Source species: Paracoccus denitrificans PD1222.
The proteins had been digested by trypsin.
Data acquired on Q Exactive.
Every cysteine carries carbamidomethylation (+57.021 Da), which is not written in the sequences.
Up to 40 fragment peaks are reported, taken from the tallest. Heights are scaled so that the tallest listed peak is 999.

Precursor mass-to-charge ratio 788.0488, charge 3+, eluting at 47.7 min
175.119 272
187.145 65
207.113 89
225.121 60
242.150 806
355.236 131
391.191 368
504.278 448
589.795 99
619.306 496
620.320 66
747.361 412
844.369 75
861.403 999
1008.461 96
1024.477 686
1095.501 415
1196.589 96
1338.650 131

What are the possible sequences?
IQIVGHTDSTGSAAYNQDLSER - almost certain

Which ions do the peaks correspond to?
175.119	y1
391.191	y3
504.278	y4
619.306	y5
747.361	y6
861.403	y7
1024.477	y8
1095.501	y9
242.150	b2
355.236	b3
1196.589	b12
1338.650	b14
844.369	y7-NH3
225.121	b2-NH3
589.795	b12-H2O²⁺

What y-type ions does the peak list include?
y1, y3, y4, y5, y6, y7, y8 and y9.

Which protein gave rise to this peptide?
OmpA/MotB domain protein (Pden_2875, A1B615), residues 141 to 162.

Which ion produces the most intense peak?
The peak at m/z 861.403 is the ion y7, which here means the last 7 residues (NQDLSER), charge 1+.

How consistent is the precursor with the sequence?
Error +2.1 ppm vs. calculated m/z 788.0472.